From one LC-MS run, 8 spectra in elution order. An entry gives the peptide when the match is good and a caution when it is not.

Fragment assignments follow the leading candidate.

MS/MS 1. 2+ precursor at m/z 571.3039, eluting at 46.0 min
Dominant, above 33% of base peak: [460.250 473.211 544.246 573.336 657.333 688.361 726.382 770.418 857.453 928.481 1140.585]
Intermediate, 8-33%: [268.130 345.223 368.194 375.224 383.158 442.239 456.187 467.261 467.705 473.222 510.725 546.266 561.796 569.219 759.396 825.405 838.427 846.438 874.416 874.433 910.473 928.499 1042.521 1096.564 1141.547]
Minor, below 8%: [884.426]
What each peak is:
y5	473.21
y6 +A	544.25
y7 +L	657.33
y8 +L	770.42
y9 +S	857.45
y10 +A	928.48
y11 +N	1042.52
b10	910.47
y5-17	456.19
b3-17	268.13
b5-18	467.26
Peptide matches:
  VNASLLAGSN(-nh3)GR | 65%
Observed mass: 1140.593 Da

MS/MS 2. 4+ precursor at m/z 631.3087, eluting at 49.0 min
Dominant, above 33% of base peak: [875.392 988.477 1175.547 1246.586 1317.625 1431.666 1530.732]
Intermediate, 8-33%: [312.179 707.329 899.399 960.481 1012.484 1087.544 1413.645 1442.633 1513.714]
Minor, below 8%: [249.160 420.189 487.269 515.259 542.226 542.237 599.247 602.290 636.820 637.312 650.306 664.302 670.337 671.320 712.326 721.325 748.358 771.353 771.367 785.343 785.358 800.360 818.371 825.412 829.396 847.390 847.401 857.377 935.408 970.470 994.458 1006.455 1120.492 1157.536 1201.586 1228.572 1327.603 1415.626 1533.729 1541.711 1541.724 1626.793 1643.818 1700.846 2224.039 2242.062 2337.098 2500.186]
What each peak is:
y2 +HR	312.18
y4 +DD	542.24
y6 +DK	785.36
y7 +N	899.40
y8 +L	1012.48
y9 +Y	1175.55
y10 +A	1246.59
y11 +A	1317.63
y12 +N	1431.67
b4	515.26
b5 +S	602.29
b7 +SE	818.37
b8 +G	875.39
y9-18	1157.54
y10-18	1228.57
y11-18^2+	650.31
y12-18	1413.65
y12-18^2+	707.33
b6-18	671.32
b7-18	800.36
b8-18	857.38
a2	249.16
a4	487.27
a8	847.40
NAAY internal	420.19
Peptide matches:
  YLTHSSEGTINAAYLNDKDDHR picked at isotope +2 | 85%
Bond coverage: 13 of 21
Observed mass: 2521.206 Da (M+2 peak)
Order not shown by the fragments: Y1-H4, S6-E7, T9-I10, D17-K18, H21-R22

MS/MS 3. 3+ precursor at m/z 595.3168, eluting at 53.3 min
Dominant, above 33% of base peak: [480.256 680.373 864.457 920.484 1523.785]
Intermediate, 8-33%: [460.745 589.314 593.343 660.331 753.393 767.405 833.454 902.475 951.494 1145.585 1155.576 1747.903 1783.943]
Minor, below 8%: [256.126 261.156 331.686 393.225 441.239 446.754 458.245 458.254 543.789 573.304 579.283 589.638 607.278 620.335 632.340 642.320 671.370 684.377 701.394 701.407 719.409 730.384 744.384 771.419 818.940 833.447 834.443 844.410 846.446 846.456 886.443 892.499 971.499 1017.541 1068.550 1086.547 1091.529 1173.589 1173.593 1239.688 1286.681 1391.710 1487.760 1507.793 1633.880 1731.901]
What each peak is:
y3 +FAR	393.23
y4 +S	480.26
y5 +I	593.34
y6 +S	680.37
y7 +S	767.41
y8 +P	864.46
y9 +S	951.49
y14	1523.79
y15^2+ +I	818.94
b2 +FI	261.16
b5 +SK(cam)S	620.34
b6 +V	719.41
b7 +N	833.45
b8 +S	920.48
b8^2+	460.75
b9 +P	1017.54
b13	1391.71
y6-18^2+	331.69
y8-18	846.45
y14-18^2+	753.39
b6-18	701.39
b8-18	902.48
b10-18	1086.55
b10-18^2+	543.79
b11-18	1173.59
b12-18	1286.68
parent-18^3+	589.31
parent-17^3+	589.64
parent	1783.94
Peptide matches:
  FISK(cam)SVNSPSSISFAR | 70%
Observed mass: 1782.929 Da

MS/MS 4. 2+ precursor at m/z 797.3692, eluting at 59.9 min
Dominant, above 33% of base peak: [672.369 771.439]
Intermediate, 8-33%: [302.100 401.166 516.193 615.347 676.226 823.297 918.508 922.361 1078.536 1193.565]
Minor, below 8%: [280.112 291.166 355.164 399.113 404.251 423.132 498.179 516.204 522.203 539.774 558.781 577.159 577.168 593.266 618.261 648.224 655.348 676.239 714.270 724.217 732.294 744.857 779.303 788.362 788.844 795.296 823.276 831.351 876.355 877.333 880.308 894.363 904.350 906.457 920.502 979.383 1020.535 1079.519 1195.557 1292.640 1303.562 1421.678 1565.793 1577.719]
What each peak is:
y3 +GSK	291.17
y4 +L	404.25
y6 +PN	615.35
y7 +G	672.37
y8 +V	771.44
y9 +F	918.51
y10 +C(cam)	1078.54
y10^2+	539.77
y11 +D	1193.57
y12 +V	1292.64
y13 +E	1421.68
b3 +GDE	302.10
b4 +V	401.17
b5 +D	516.19
b6 +C(cam)	676.23
b7 +F	823.30
b8 +V	922.36
b9 +G	979.38
b12 +PNL	1303.56
y7-17	655.35
b5-18	498.18
b8-18	904.35
a7	795.30
a8	894.36
parent-18^2+	788.36
parent-17^2+	788.84
DC(cam)F internal	423.13
VDC(cam)F internal	522.20
Peptide matches:
  GDEVDC(cam)FVGPNLGSK | 99%
Bond coverage: 10 of 14
Protein match: Uncharacterized protein (A0A6M4B9T0)
Observed mass: 1592.724 Da
Order not shown by the fragments: G1-D2, P10-N11, G13-K15

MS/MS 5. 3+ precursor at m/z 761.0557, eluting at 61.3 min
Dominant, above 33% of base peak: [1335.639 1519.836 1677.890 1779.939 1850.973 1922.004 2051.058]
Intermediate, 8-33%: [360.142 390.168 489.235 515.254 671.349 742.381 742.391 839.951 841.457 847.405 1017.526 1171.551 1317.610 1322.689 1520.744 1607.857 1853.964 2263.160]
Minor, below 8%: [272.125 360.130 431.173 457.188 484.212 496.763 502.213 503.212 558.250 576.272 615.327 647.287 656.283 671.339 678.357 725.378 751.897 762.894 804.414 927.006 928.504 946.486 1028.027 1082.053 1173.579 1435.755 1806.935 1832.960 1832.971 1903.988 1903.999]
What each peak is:
y4	515.25
y6 +GV	671.35
y7 +A	742.38
y8 +V	841.46
y12	1322.69
y13 +L	1435.76
y15 +AT	1607.86
y15^2+	804.41
y16^2+ +A	839.95
y17 +T	1779.94
y18 +A	1850.97
y19 +A	1922.00
y20 +E	2051.06
b3 +TEE	360.14
b4 +A	431.17
b5 +A	502.21
y18-18	1832.96
y19-18	1904.00
y20-17^2+	1017.53
y21-17^2+	1082.05
b5-18	484.21
b7-18	656.28
b13-18	1335.64
EAA internal	272.13
Peptide matches:
  TEEAATAATLH(cam)SLSVAGVDQPR | 70%
Observed mass: 2280.145 Da

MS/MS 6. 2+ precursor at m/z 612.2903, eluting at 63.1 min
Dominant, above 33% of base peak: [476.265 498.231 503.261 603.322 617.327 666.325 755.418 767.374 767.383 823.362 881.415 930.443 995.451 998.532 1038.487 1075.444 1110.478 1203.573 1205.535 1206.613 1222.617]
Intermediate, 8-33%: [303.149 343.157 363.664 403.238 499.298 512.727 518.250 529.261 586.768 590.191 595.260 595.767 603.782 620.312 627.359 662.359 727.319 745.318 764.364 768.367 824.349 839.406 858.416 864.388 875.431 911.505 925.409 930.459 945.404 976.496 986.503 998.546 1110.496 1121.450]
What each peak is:
y2 +HF	303.15
y4 +SL	503.26
y5 +Y	666.33
y6 +T	767.37
y7 +N	881.42
y8 +N	995.45
y8^2+	498.23
y9 +D	1110.48
b3 +IDN	343.16
y7-17	864.39
parent-17^2+	603.78
Peptide matches:
  IDNNTYSLHF | 99%
Bond coverage: 7 of 9
Observed mass: 1222.566 Da
Order not shown by the fragments: S7-L8, H9-F10

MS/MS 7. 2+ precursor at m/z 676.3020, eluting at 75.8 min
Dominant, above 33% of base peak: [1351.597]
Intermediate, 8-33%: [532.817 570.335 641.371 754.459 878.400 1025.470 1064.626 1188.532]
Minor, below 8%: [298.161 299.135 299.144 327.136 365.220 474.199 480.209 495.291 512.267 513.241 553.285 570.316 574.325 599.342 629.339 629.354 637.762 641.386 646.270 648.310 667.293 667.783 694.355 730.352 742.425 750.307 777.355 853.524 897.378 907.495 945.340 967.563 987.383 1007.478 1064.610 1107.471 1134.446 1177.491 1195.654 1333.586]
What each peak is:
y3 +FAK	365.22
y6 +E(na)NF	777.36
y7 +T	878.40
y8 +F	1025.47
y8^2+	513.24
y9 +Y	1188.53
b2 +YY	327.14
b3 +F	474.20
b7	987.38
b8 +F	1134.45
y8-18	1007.48
a2	299.14
parent-18^2+	667.29
parent-17^2+	667.78
parent	1351.60
Peptide matches:
  YYFTENFFAK and a sodium ion in place of a proton (+21.982 Da), position not fixed by the fragments | 90%
Observed mass: 1350.589 Da

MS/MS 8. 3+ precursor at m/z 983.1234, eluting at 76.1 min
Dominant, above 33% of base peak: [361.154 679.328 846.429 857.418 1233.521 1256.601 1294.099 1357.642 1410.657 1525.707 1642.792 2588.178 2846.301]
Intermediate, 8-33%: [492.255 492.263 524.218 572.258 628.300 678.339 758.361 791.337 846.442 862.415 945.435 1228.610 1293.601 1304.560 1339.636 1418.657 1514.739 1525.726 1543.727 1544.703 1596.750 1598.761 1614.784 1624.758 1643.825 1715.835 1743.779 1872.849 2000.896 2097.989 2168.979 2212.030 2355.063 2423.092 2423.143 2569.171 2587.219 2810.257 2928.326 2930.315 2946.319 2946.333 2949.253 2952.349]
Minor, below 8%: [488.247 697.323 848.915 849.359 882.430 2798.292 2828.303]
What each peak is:
y3 +PNM	361.15
y4 +Y	524.22
y8	849.36
y12	1233.52
y13 +A	1304.56
b10^2+	572.26
b11 +I	1256.60
b12 +T	1357.64
b12^2+	679.33
b13 +W	1543.73
b14 +V	1642.79
b15^2+ +A	857.42
b19	2097.99
b21 +GG	2212.03
b23 +PN	2423.14
b24^2+ +Y	1293.60
b12-18	1339.64
b13-18	1525.71
b24-17	2569.17
parent	2946.33
b24^2+ isotope	1294.10
Peptide matches:
  TC(cam)DIKDPAQNITWVAPEGTGGPNYPNM picked at isotope +1 | 90%
Bond coverage: 10 of 26
Observed mass: 2946.348 Da (M+1 peak)
Order not shown by the fragments: T1-N10, P16-T19, P22-N23, P25-M27

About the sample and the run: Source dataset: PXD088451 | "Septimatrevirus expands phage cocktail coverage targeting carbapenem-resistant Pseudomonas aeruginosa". Digestion of the proteins employed trypsin. Spectra were acquired on timsTOF HT.